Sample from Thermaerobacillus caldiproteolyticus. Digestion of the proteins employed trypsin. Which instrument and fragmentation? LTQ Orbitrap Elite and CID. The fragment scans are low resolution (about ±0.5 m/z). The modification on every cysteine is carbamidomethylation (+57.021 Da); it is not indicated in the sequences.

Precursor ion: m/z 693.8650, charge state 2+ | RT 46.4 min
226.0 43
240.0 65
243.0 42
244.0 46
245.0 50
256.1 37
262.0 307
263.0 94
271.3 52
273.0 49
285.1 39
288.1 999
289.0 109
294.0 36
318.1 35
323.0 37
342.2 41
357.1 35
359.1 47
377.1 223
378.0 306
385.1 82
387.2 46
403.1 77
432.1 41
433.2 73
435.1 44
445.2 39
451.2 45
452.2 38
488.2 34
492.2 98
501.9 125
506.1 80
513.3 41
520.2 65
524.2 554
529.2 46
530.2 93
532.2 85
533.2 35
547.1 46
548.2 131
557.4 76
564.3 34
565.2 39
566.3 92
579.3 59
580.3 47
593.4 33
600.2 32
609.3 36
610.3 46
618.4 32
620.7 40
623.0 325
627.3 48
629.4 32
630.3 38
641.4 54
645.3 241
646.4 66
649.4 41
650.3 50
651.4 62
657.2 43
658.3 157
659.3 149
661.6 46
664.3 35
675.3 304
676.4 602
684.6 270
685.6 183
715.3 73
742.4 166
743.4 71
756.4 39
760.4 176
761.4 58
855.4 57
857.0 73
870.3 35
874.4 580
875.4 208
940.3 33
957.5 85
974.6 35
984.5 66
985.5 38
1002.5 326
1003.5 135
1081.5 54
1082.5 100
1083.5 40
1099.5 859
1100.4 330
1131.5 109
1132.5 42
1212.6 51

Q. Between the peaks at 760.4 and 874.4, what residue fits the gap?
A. The residue mass of asparagine (N) is 114.0, which matches the gap of 114.0.

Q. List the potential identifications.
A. AALEKNDIEDIR
Confidence: confident, 99%
Alternative assignments: none in contention

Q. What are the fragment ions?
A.
288.1 → y2
532.2 → y4
645.3 → y5
760.4 → y6
874.4 → y7
1002.5 → y8
501.9 → y8++
1131.5 → y9
566.3 → y9++
623.0 → y10++
658.3 → y11++
256.1 → b3
385.1 → b4
513.3 → b5
742.4 → b7
855.4 → b8
1099.5 → b10
1212.6 → b11
609.3 → b6-H2O
610.3 → b6-NH3
1081.5 → b10-H2O
1082.5 → b10-NH3
357.1 → a4
533.2 → y4 M+1
646.4 → y5 M+1
761.4 → y6 M+1
875.4 → y7 M+1
1003.5 → y8 M+1
1083.5 → b10-NH3 M+1
1100.4 → b10 M+1
1132.5 → y9 M+1

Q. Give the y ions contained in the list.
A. y2, y4, y5, y6, y7, y8, y9, y10 and y11.

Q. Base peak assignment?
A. The peak at m/z 288.1 is the ion y2, which here means the last 2 residues (IR), charge 1+.